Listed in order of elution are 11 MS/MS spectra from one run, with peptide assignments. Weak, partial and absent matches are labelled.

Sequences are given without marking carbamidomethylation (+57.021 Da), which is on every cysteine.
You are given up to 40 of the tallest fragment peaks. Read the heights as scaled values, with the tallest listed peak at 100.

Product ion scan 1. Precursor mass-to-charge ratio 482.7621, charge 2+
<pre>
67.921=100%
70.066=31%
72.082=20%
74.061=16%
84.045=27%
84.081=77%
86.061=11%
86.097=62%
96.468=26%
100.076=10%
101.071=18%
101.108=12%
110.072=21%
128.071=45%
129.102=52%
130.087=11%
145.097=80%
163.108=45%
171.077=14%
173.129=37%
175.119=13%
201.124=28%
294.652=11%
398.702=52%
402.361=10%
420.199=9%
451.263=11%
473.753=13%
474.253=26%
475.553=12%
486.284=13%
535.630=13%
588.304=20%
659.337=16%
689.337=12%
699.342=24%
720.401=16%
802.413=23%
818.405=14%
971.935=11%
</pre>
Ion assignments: no assignments
Best hit: no reliable match

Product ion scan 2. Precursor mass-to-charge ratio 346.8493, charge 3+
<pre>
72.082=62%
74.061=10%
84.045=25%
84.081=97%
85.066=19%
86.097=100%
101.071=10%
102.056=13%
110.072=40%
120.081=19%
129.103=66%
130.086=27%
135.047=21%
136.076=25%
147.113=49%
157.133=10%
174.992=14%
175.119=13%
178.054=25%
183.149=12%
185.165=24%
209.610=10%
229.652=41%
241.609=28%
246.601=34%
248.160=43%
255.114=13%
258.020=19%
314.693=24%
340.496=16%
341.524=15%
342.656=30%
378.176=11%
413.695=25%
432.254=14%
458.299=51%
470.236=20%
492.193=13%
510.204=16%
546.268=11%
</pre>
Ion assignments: 74.061 y1^2; 84.081 immonium K-NH3; 86.097 immonium L/I; 129.103 y1-H2O; 130.086 y1-NH3; 147.113 y1; 229.652 y4^2; 246.601 b4-H2O^2; 248.160 y2; 458.299 y4; 492.193 b4-H2O; 510.204 b4
Best hit: KM[+15.9949]M[+15.9949]SAPLTK
Certainty: 0.65
Runners-up: anything else, 0.35

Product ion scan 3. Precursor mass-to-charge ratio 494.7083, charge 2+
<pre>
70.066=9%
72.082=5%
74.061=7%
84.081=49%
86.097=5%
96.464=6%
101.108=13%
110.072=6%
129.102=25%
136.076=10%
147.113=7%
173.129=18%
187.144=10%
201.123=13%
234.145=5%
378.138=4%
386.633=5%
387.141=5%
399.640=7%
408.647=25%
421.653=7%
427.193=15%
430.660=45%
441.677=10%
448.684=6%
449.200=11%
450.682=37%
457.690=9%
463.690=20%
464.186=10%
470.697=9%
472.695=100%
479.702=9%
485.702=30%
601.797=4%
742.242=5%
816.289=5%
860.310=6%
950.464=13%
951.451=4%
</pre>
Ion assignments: no assignments
Best hit: not identified

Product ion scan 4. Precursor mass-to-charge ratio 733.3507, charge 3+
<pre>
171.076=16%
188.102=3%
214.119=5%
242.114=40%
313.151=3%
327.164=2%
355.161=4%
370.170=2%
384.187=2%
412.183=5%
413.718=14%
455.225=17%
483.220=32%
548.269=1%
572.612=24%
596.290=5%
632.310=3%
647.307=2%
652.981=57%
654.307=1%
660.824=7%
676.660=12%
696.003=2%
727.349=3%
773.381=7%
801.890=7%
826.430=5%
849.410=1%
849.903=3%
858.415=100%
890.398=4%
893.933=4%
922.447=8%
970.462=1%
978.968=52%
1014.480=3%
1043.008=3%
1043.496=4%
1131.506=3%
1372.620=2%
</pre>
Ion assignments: no assignments
Best hit: unidentified

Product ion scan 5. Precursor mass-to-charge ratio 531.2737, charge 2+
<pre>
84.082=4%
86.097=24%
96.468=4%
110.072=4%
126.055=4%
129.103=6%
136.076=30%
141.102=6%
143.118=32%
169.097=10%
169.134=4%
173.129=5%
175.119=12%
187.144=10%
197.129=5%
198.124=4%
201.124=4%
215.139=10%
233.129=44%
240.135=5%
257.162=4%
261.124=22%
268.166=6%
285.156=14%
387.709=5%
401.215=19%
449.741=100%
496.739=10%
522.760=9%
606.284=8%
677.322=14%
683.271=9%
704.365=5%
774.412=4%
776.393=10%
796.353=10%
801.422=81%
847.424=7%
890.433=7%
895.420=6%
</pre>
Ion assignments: 136.076 immonium Y; 173.129 internal-TV-CO; 175.119 y1; 201.124 internal-TV; 233.129 a2; 257.162 y2-NH3; 261.124 b2; 401.215 y7^2; 449.741 y8^2; 522.760 precursor-NH3^2; 704.365 y6; 801.422 y7
Best hit: YPPNTNTVR
Certainty: 0.70
Runners-up: anything else, 0.30

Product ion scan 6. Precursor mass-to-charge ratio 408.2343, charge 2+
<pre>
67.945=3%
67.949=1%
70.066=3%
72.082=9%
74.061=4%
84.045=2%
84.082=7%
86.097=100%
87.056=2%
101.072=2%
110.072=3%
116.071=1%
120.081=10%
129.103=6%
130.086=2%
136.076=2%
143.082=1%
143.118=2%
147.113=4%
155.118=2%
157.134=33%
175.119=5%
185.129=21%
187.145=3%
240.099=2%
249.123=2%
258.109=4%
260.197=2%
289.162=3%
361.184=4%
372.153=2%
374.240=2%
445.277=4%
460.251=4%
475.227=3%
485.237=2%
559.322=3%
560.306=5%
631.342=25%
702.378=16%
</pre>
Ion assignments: 84.082 immonium K-NH3; 86.097 immonium L/I; 87.056 immonium N; 129.103 y1-H2O; 130.086 y1-NH3; 143.082 internal-AA; 147.113 y1; 157.134 a2; 185.129 b2; 258.109 internal-AAD; 260.197 y2; 372.153 internal-ADAN; 374.240 y3; 445.277 y4; 560.306 y5; 631.342 y6; 702.378 y7
Best hit: LAADANLK
Certainty: 0.99
Runners-up: none found
Protein: Myo-1 (WBGene00117765, A0A2A6B5H4)

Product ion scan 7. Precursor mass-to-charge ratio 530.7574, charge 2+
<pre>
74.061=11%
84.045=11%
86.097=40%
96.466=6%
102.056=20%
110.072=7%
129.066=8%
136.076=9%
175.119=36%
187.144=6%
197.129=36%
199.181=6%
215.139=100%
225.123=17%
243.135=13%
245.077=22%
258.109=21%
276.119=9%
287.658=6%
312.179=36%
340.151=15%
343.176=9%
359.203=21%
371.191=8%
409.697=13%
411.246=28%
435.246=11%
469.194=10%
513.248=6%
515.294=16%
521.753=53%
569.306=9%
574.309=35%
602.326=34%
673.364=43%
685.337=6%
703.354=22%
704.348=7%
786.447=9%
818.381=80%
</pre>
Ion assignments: 84.045 immonium E-H2O; 86.097 immonium L/I; 102.056 a1; 110.072 immonium H; 136.076 immonium Y; 175.119 y1; 215.139 a2; 225.123 b2-H2O; 243.135 b2; 245.077 internal-DE; 287.658 y4^2; 312.179 y2; 340.151 b3-H2O; 343.176 y5-H2O^2; 409.697 y6^2; 411.246 y3; 469.194 b4-H2O; 521.753 precursor-H2O^2; 574.309 y4; 685.337 y5-H2O; 703.354 y5; 818.381 y6
Best hit: EIDEYVHR
Certainty: 0.98
Runners-up: none found
Protein: RNA helicase (WBGene00100404, A0A2A6BNM1)

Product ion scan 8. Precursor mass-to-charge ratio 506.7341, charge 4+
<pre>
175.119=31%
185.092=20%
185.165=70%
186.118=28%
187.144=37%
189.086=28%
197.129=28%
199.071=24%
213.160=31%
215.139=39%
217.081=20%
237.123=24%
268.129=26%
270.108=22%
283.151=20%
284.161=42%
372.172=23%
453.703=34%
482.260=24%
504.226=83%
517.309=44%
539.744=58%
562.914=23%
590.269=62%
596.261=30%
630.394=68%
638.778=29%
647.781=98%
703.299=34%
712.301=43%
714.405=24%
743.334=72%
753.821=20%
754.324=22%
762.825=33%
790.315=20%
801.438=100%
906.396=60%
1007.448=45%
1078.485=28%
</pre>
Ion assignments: no assignments
Best hit: none found

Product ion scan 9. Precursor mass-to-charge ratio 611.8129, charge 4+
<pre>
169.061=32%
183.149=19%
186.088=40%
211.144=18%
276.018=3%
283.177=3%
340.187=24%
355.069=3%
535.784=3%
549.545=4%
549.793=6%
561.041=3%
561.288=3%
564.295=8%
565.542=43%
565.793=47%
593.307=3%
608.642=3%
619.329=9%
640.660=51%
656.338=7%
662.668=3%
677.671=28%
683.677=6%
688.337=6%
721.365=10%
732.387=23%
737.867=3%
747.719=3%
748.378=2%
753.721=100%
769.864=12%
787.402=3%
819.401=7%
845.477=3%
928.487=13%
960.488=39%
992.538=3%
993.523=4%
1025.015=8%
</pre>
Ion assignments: no assignments
Best hit: no confident match

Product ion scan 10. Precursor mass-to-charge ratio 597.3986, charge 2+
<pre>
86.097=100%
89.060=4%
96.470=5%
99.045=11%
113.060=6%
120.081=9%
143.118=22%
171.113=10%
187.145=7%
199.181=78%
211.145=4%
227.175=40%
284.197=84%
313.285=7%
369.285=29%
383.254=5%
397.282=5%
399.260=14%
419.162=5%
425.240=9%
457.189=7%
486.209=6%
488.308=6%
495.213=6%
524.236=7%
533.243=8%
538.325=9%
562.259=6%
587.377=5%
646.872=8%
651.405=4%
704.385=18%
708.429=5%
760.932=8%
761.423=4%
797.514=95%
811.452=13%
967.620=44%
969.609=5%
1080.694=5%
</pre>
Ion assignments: 86.097 immonium L/I; 143.118 internal-LG-CO; 171.113 internal-LG; 199.181 a2; 211.145 internal-LP; 227.175 b2; 284.197 b3; 369.285 a4; 397.282 b4; 399.260 y7^2; 425.240 internal-PLVD; 488.308 y4; 538.325 internal-PLVDL; 587.377 y5; 651.405 internal-PLVDLI; 797.514 y7; 967.620 y9; 1080.694 y10
Best hit: LLGLPLVDLIK
Certainty: 0.85
Runners-up: anything else, 0.15
Protein: Nmy-2 (WBGene00105754, A0A2A6CTD6)

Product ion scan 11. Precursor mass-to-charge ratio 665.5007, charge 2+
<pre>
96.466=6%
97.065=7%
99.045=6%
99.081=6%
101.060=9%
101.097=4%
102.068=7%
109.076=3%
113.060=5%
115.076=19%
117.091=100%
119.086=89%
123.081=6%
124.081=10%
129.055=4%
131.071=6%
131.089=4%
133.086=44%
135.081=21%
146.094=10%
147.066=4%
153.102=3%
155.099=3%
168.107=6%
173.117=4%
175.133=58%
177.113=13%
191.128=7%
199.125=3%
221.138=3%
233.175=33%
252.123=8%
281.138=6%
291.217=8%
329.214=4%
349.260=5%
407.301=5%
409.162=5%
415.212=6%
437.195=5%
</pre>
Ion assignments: no assignments
Best hit: no reliable match

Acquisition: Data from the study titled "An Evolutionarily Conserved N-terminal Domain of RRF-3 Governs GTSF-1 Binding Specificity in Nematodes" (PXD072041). The study covers Caenorhabditis briggsae and Pristionchus pacificus. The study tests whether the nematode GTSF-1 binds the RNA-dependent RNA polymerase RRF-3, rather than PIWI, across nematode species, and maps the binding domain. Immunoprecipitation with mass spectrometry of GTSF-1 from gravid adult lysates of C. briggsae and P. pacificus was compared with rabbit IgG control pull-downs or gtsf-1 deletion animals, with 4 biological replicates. Experimental condition: material: whole animals (gravid adults); genotype: wild type; treatment: IgG control (rabbit IgG); time: adult; extract: immunoprecipitation. Digestion protease: trypsin. Measured on Q Exactive Plus (HCD).